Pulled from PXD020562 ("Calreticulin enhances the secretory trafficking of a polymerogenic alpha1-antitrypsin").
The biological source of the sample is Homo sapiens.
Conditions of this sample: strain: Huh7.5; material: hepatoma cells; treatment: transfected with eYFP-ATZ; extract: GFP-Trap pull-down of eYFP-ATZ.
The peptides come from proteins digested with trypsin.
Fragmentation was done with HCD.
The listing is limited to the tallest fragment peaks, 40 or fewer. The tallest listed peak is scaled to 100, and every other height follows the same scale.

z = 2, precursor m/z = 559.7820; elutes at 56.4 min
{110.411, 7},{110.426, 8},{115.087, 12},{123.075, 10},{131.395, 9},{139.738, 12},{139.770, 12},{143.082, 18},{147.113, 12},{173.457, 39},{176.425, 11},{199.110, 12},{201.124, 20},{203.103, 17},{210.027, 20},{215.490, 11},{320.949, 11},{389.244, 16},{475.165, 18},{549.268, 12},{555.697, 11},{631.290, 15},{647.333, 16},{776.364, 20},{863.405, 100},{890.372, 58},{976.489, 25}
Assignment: AALSEEELEK (prob. 0.99)
Mods: none; Calculated monoisotopic mass: 1117.5503 Da; Error: -0.7 ppm; Bond coverage: 6 of 9; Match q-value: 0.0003; Species: Homo sapiens; Order taken from the database: L8-E9
Fragment annotation:
{110.411, 7} <?>,{110.426, 8} <?>,{115.087, 12} <a2>,{123.075, 10} <?>,{131.395, 9} <?>,{139.738, 12} <?>,{139.770, 12} <?>,{143.082, 18} <b2>,{147.113, 12} <y1>,{173.457, 39} <?>,{176.425, 11} <?>,{199.110, 12} <?>,{201.124, 20} <internal LS>,{203.103, 17} <?>,{210.027, 20} <?>,{215.490, 11} <?>,{320.949, 11} <?>,{389.244, 16} <y3>,{475.165, 18} <?>,{549.268, 12} <?>,{555.697, 11} <?>,{631.290, 15} <?>,{647.333, 16} <y5>,{776.364, 20} <y6>,{863.405, 100} <y7>,{890.372, 58} <?>,{976.489, 25} <y8>